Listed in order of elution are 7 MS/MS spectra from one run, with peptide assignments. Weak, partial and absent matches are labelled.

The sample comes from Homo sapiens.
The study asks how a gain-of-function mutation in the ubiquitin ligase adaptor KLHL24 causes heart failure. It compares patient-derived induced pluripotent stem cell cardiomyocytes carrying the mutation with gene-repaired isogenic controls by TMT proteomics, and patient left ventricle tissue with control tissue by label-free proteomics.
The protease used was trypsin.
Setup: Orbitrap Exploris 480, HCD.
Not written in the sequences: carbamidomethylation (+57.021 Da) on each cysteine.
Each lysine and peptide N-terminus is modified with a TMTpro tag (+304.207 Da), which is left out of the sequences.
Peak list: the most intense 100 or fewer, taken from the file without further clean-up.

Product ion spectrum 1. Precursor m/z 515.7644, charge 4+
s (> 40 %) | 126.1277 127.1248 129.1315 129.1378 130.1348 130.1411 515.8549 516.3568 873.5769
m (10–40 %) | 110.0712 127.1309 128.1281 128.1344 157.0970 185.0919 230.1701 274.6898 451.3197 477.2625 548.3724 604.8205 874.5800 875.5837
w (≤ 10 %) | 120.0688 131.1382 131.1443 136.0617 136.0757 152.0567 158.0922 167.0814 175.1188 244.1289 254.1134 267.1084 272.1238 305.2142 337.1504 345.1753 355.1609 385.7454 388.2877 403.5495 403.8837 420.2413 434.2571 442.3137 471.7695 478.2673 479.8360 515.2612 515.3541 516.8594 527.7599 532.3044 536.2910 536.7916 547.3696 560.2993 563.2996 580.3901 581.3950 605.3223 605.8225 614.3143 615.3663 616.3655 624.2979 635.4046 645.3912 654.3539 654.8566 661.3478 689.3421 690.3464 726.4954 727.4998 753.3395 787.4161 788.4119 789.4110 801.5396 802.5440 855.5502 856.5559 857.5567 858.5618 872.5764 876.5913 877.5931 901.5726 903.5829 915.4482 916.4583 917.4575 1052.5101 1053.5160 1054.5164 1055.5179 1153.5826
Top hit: DGM[Oxidation]EVHEGDKYR 99%
Modified residues: oxidation on M3; Bond coverage: 9 of 11; Order not shown by the fragments: G8-D9, K10-Y11
Peaks accounted for: {"175.12": "y1", "385.75": "y3++", "471.77": "y5++", "536.29": "y6++", "604.82": "y7++", "403.55": "y7+++", "654.35": "y8++", "420.24": "b1", "477.26": "b2", "624.30": "b3", "753.34": "b4", "158.09": "y1-NH3", "434.26": "y4-H2O++", "560.30": "b3-CH4SO", "689.34": "b4-CH4SO", "788.41": "b5-CH4SO", "1054.52": "b7-CH4SO", "110.07": "imm(H)", "136.08": "imm(Y)", "305.21": "intact tag", "126.13": "reporter", "127.12": "reporter", "127.13": "reporter", "128.13": "reporter", "128.13": "reporter", "129.13": "reporter", "129.14": "reporter", "130.13": "reporter", "130.14": "reporter", "131.14": "reporter", "131.14": "reporter", "403.88": "y7+++ isotope", "478.27": "b2 isotope", "536.79": "y6++ isotope", "605.32": "y7++ isotope", "605.82": "y7++ 2nd isotope", "654.86": "y8++ isotope", "690.35": "b4-CH4SO isotope", "789.41": "b5-CH4SO isotope", "1055.52": "b7-CH4SO isotope"}

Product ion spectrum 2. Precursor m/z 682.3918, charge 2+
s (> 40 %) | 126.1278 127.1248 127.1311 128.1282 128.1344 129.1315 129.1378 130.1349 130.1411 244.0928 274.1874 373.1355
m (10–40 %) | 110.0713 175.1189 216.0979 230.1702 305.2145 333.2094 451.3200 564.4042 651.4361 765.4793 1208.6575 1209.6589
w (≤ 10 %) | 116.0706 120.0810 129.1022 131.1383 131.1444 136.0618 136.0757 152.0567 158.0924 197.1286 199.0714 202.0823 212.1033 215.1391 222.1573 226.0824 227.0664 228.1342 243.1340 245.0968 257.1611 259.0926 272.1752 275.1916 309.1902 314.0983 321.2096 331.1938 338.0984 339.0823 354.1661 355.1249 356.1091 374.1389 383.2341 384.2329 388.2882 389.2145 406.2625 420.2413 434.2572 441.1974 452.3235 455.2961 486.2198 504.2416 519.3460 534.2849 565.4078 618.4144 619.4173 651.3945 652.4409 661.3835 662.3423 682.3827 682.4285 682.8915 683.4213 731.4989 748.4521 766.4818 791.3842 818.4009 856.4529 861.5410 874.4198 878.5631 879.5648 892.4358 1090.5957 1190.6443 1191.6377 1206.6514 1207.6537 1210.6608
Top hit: TLVIEDDVR 99%
Modified residues: only the fixed ones; Bond coverage: 8 of 8; Order not shown by the fragments: none
Peaks accounted for: {"175.12": "y1", "274.19": "y2", "389.21": "y3", "504.24": "y4", "406.26": "b1", "519.35": "b2", "618.41": "b3", "731.50": "b4", "1090.60": "b7", "158.09": "y1-NH3", "257.16": "y2-NH3", "305.21": "intact tag", "126.13": "reporter", "127.12": "reporter", "127.13": "reporter", "128.13": "reporter", "128.13": "reporter", "129.13": "reporter", "129.14": "reporter", "130.13": "reporter", "130.14": "reporter", "131.14": "reporter", "131.14": "reporter", "275.19": "y2 isotope", "619.42": "b3 isotope"}

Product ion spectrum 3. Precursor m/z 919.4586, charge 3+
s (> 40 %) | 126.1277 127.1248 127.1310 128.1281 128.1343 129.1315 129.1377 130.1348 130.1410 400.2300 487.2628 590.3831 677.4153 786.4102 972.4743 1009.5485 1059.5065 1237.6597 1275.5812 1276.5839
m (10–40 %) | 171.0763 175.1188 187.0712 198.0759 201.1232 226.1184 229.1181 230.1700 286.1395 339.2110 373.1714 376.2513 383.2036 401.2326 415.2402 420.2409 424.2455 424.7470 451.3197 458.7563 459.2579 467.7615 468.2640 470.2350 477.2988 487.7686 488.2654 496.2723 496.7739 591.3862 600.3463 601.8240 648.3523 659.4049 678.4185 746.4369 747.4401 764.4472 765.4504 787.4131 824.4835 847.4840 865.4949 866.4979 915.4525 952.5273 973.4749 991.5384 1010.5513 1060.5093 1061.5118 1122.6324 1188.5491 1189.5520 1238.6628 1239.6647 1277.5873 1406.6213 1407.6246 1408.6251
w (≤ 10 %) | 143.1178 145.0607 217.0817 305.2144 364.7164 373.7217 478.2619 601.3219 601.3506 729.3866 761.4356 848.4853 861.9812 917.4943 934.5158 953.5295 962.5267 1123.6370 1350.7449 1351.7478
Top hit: ATLSSTSGLDLMSESGEGEISPQR 99%
Modified residues: only the fixed ones; Bond coverage: 22 of 23; Order not shown by the fragments: P22-Q23
Peaks accounted for: {"175.12": "y1", "400.23": "y3", "487.26": "y4", "600.35": "y5", "729.39": "y6", "786.41": "y7", "915.45": "y8", "972.47": "y9", "1059.51": "y10", "1188.55": "y11", "1275.58": "y12", "1406.62": "y13", "376.25": "b1", "477.30": "b2", "590.38": "b3", "677.42": "b4", "764.45": "b5", "865.49": "b6", "952.53": "b7", "1009.55": "b8", "1122.63": "b9", "1237.66": "b10", "1350.74": "b11", "383.20": "y3-NH3", "470.24": "y4-NH3", "659.40": "b4-H2O", "746.44": "b5-H2O", "847.48": "b6-H2O", "934.52": "b7-H2O", "991.54": "b8-H2O", "145.06": "int. SG", "187.07": "int. GE", "201.12": "int. LS", "217.08": "int. SE", "226.12": "int. PQ", "229.12": "int. LD", "286.14": "int. GLD", "373.17": "int. SGLD", "305.21": "intact tag", "126.13": "reporter", "127.12": "reporter", "127.13": "reporter", "128.13": "reporter", "128.13": "reporter", "129.13": "reporter", "129.14": "reporter", "130.13": "reporter", "130.14": "reporter", "401.23": "y3 isotope", "488.27": "y4 isotope", "591.39": "b3 isotope", "601.35": "y5 isotope", "678.42": "b4 isotope", "747.44": "b5-H2O isotope", "765.45": "b5 isotope", "787.41": "y7 isotope", "848.49": "b6-H2O isotope", "866.50": "b6 isotope", "953.53": "b7 isotope", "973.47": "y9 isotope", "1010.55": "b8 isotope", "1060.51": "y10 isotope", "1061.51": "y10 2nd isotope", "1123.64": "b9 isotope", "1189.55": "y11 isotope", "1238.66": "b10 isotope", "1239.66": "b10 2nd isotope", "1276.58": "y12 isotope", "1277.59": "y12 2nd isotope", "1351.75": "b11 isotope", "1407.62": "y13 isotope", "1408.63": "y13 2nd isotope"}

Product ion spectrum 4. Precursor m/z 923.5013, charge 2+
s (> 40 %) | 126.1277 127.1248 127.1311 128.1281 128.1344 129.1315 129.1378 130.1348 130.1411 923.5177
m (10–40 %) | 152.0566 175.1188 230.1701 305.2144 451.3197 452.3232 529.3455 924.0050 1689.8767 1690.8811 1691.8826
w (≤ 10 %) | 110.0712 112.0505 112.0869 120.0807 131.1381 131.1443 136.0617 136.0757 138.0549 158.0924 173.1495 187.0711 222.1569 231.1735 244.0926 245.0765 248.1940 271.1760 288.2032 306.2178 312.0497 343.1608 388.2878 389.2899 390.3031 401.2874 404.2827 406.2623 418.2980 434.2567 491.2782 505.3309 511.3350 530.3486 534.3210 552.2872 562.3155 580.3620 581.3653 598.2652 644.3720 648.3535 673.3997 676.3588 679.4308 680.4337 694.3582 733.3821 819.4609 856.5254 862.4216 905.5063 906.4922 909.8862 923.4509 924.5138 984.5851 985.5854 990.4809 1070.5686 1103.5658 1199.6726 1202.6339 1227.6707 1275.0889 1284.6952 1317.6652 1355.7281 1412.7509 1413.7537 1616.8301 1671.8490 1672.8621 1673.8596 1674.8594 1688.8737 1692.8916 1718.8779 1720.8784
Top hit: EGAGGGEQLVDQLIR 99%
Modified residues: only the fixed ones; Bond coverage: 14 of 14; Order not shown by the fragments: none
Peaks accounted for: {"175.12": "y1", "288.20": "y2", "401.29": "y3", "529.35": "y4", "644.37": "y5", "856.53": "y7", "984.59": "y8", "1227.67": "y11", "1284.70": "y12", "1355.73": "y13", "1412.75": "y14", "434.26": "b1", "491.28": "b2", "562.32": "b3", "676.36": "b5", "733.38": "b6", "862.42": "b7", "990.48": "b8", "1103.57": "b9", "1202.63": "b10", "1317.67": "b11", "158.09": "y1-NH3", "271.18": "y2-NH3", "511.34": "y4-H2O", "406.26": "a1", "534.32": "a3", "244.09": "int. GGE", "343.16": "int. VDQ", "112.09": "imm(R-NH3)", "305.21": "intact tag", "126.13": "reporter", "127.12": "reporter", "127.13": "reporter", "128.13": "reporter", "128.13": "reporter", "129.13": "reporter", "129.14": "reporter", "130.13": "reporter", "130.14": "reporter", "131.14": "reporter", "131.14": "reporter", "306.22": "intact tag isotope", "530.35": "y4 isotope", "985.59": "y8 isotope", "1413.75": "y14 isotope"}

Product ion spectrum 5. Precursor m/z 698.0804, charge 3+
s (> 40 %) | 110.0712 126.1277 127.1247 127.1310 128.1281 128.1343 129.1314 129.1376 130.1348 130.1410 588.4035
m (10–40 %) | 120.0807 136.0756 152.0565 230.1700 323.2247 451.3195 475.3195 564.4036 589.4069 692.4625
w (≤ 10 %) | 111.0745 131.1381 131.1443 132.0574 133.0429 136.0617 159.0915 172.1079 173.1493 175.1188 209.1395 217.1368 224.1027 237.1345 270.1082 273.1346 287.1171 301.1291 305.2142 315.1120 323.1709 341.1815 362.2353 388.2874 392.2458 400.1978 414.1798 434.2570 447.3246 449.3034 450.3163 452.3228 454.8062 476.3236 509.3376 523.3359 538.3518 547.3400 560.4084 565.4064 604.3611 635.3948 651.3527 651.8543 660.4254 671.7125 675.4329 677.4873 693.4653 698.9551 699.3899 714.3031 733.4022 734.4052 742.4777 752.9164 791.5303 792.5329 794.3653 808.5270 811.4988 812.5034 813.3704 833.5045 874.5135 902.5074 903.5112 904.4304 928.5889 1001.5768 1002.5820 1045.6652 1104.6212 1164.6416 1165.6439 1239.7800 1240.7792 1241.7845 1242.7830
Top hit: GLLPGCVYHVQLK 99%
Modified residues: only the fixed ones; Bond coverage: 11 of 12; Order not shown by the fragments: P4-G5
Peaks accounted for: {"451.32": "y1", "564.40": "y2", "692.46": "y3", "791.53": "y4", "928.59": "y5", "752.92": "y10++", "362.24": "b1", "475.32": "b2", "588.40": "b3", "742.48": "b5", "902.51": "b6", "1001.58": "b7", "1164.64": "b8", "651.35": "b9++", "675.43": "y3-NH3", "447.32": "a2", "560.41": "a3", "874.51": "a6", "209.14": "int. HV-CO", "237.13": "int. HV", "273.13": "int. YH-CO", "301.13": "int. YH", "315.11": "int. PGC", "400.20": "int. VYH", "414.18": "int. PGCV", "714.30": "int. PGCVYH", "110.07": "imm(H)", "133.04": "imm(C(cam))", "136.08": "imm(Y)", "305.21": "intact tag", "126.13": "reporter", "127.12": "reporter", "127.13": "reporter", "128.13": "reporter", "128.13": "reporter", "129.13": "reporter", "129.14": "reporter", "130.13": "reporter", "130.14": "reporter", "131.14": "reporter", "131.14": "reporter", "111.07": "imm(H) isotope", "452.32": "y1 isotope", "476.32": "b2 isotope", "565.41": "y2 isotope", "589.41": "b3 isotope", "651.85": "b9++ isotope", "693.47": "y3 isotope", "792.53": "y4 isotope", "903.51": "b6 isotope", "1002.58": "b7 isotope", "1165.64": "b8 isotope"}

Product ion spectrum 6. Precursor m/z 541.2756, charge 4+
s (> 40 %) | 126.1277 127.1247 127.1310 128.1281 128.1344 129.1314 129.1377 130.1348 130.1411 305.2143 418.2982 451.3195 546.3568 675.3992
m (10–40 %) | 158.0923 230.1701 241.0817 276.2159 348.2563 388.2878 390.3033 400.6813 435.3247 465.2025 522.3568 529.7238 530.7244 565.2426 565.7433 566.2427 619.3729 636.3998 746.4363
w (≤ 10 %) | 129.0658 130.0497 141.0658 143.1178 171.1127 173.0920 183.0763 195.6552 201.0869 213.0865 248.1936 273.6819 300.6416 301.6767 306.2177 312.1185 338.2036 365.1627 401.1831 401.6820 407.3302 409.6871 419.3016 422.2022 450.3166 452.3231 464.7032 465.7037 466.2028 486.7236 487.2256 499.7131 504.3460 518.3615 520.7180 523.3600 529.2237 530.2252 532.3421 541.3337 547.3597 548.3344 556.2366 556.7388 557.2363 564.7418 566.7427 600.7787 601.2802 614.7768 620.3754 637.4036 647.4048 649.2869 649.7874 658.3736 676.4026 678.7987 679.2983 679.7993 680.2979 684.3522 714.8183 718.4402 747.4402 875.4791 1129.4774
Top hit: LQEDAVENDDYDK 80%
Peaks accounted for: {"451.32": "y1", "418.30": "b1", "546.36": "b2", "675.40": "b3", "548.33": "y2-H2O", "658.37": "b3-NH3", "390.30": "a1", "518.36": "a2", "647.40": "a3", "305.21": "intact tag", "126.13": "reporter", "127.12": "reporter", "127.13": "reporter", "128.13": "reporter", "128.13": "reporter", "129.13": "reporter", "129.14": "reporter", "130.13": "reporter", "130.14": "reporter", "306.22": "intact tag isotope", "419.30": "b1 isotope", "452.32": "y1 isotope", "547.36": "b2 isotope", "676.40": "b3 isotope"}

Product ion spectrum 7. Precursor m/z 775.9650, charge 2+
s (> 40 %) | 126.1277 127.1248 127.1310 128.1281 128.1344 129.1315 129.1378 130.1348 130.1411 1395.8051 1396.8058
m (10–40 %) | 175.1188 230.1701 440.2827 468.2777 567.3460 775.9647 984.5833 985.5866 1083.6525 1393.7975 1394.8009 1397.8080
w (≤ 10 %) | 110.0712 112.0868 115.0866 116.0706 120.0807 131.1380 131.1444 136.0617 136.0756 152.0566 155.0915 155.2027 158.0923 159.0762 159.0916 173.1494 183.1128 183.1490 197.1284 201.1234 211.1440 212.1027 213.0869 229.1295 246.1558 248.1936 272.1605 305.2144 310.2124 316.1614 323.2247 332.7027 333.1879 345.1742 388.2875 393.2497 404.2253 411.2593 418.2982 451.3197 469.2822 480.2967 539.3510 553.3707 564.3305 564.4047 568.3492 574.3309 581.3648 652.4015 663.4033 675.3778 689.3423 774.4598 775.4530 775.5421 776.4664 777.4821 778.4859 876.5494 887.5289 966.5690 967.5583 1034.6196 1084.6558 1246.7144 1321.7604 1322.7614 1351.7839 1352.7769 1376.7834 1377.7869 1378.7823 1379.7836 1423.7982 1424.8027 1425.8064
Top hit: YVPLVTGLASAR 99%
Modified residues: only the fixed ones; Bond coverage: 10 of 11; Order not shown by the fragments: L4-V5
Peaks accounted for: {"175.12": "y1", "246.16": "y2", "333.19": "y3", "404.23": "y4", "574.33": "y6", "675.38": "y7", "887.53": "y9", "984.58": "y10", "1083.65": "y11", "468.28": "b1", "567.35": "b2", "876.55": "b5", "1034.62": "b7", "158.09": "y1-NH3", "229.13": "y2-NH3", "316.16": "y3-NH3", "966.57": "y10-H2O", "967.56": "y10-NH3", "440.28": "a1", "539.35": "a2", "775.96": "precursor++", "272.16": "int. TGL", "310.21": "int. VPL", "411.26": "int. PLVT", "581.36": "int. PLVTGL", "112.09": "imm(R-NH3)", "136.08": "imm(Y)", "305.21": "intact tag", "126.13": "reporter", "127.12": "reporter", "127.13": "reporter", "128.13": "reporter", "128.13": "reporter", "129.13": "reporter", "129.14": "reporter", "130.13": "reporter", "130.14": "reporter", "131.14": "reporter", "131.14": "reporter", "469.28": "b1 isotope", "568.35": "b2 isotope", "776.47": "precursor++ isotope", "985.59": "y10 isotope", "1084.66": "y11 isotope"}